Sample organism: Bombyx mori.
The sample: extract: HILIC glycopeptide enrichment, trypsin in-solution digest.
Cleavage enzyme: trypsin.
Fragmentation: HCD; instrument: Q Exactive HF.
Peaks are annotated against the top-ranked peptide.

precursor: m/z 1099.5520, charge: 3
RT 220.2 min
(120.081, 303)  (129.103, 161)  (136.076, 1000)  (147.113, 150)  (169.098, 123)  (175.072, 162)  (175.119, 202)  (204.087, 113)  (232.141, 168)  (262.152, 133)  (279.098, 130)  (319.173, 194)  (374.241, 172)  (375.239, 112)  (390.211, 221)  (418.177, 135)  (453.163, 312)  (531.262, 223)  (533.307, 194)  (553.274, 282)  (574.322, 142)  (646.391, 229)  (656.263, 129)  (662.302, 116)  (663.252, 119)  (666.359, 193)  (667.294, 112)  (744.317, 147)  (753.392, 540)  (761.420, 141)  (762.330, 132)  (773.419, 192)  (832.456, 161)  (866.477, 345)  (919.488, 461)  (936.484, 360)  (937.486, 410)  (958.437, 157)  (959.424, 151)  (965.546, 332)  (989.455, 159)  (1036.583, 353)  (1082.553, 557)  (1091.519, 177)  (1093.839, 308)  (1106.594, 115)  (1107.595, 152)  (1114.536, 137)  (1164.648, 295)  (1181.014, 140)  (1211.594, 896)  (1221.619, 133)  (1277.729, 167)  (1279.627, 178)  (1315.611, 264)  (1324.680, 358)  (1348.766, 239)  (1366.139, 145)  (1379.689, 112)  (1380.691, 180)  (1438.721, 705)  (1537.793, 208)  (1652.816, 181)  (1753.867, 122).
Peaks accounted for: 175.119 (y1); 232.141 (y2); 319.173 (y3); 390.211 (y4); 553.274 (y5); 666.359 (y6); 753.392 (y7); 866.477 (y8); 965.546 (y9); 1036.583 (y10); 1164.648 (y11); 1277.729 (y12); 1348.766 (y13); 418.177 (b3); 531.262 (b4); 662.302 (b5); 120.081 (Imm-F); 136.076 (Imm-Y)
Candidates:
#1 [Carbamidomethyl]-MTQIMFETFNSPAMYVAIQAVLSLYASGR: 60%
#2 another sequence or form: 40%